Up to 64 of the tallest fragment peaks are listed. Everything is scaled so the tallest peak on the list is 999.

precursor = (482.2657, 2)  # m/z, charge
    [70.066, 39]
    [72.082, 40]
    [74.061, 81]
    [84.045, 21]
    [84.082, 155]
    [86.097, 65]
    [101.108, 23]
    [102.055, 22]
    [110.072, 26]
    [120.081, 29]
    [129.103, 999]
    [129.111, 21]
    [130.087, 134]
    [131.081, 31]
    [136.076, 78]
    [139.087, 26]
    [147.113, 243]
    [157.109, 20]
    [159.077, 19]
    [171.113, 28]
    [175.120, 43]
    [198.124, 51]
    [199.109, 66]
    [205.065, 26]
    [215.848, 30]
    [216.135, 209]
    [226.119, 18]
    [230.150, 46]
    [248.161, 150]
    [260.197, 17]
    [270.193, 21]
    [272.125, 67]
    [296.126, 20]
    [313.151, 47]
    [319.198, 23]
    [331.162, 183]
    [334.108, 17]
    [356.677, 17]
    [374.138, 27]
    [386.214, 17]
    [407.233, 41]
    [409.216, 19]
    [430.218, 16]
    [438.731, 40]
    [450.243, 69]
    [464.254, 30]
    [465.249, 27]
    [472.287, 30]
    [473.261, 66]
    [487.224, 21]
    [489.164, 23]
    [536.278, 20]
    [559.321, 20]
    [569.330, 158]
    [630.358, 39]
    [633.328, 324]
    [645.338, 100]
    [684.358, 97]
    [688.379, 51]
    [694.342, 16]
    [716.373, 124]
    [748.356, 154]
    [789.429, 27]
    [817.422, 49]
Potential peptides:
* RLPDYATK [0.98]
Mods: none | Monoisotopic mass: 962.5185 Da | Precursor error: -1.7 ppm | Intensity explained: 54% | Bond coverage: 4 of 7 | Species: Ectocarpus siliculosus | Stretches of unproven order: R1-L2, P3-Y5
Marked peaks:
    [70.066, 39] "imm P"
    [72.082, 40] "?"
    [74.061, 81] "imm T"
    [84.045, 21] "?"
    [84.082, 155] "imm K-NH3"
    [86.097, 65] "imm L/I"
    [101.108, 23] "imm K"
    [102.055, 22] "?"
    [110.072, 26] "?"
    [120.081, 29] "?"
    [129.103, 999] "y1-H2O"
    [129.111, 21] "?"
    [130.087, 134] "y1-NH3"
    [131.081, 31] "?"
    [136.076, 78] "imm Y"
    [139.087, 26] "?"
    [147.113, 243] "y1"
    [157.109, 20] "?"
    [159.077, 19] "?"
    [171.113, 28] "?"
    [175.120, 43] "?"
    [198.124, 51] "?"
    [199.109, 66] "?"
    [205.065, 26] "?"
    [215.848, 30] "?"
    [216.135, 209] "?"
    [226.119, 18] "?"
    [230.150, 46] "y2-H2O"
    [248.161, 150] "y2"
    [260.197, 17] "?"
    [270.193, 21] "b2"
    [272.125, 67] "?"
    [296.126, 20] "?"
    [313.151, 47] "?"
    [319.198, 23] "y3"
    [331.162, 183] "?"
    [334.108, 17] "?"
    [356.677, 17] "?"
    [374.138, 27] "?"
    [386.214, 17] "?"
    [407.233, 41] "?"
    [409.216, 19] "b7²⁺"
    [430.218, 16] "?"
    [438.731, 40] "?"
    [450.243, 69] "?"
    [464.254, 30] "y4-H2O"
    [465.249, 27] "b4-NH3"
    [472.287, 30] "?"
    [473.261, 66] "parent-H2O²⁺"
    [487.224, 21] "?"
    [489.164, 23] "?"
    [536.278, 20] "?"
    [559.321, 20] "?"
    [569.330, 158] "?"
    [630.358, 39] "?"
    [633.328, 324] "?"
    [645.338, 100] "b5"
    [684.358, 97] "?"
    [688.379, 51] "a6"
    [694.342, 16] "y6"
    [716.373, 124] "b6"
    [748.356, 154] "?"
    [789.429, 27] "a7"
    [817.422, 49] "b7"

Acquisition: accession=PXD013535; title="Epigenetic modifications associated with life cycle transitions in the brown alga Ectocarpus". Source organism: Ectocarpus siliculosus. Conditions of this sample: strain: Ec32; material: histones from isolated nuclei; extract: acid-extracted histones, SDS-PAGE gel band, protease digest. Peptides were generated by digestion with trypsin. Tandem mass spectra were obtained on Q Exactive HF-X by means of HCD fragmentation.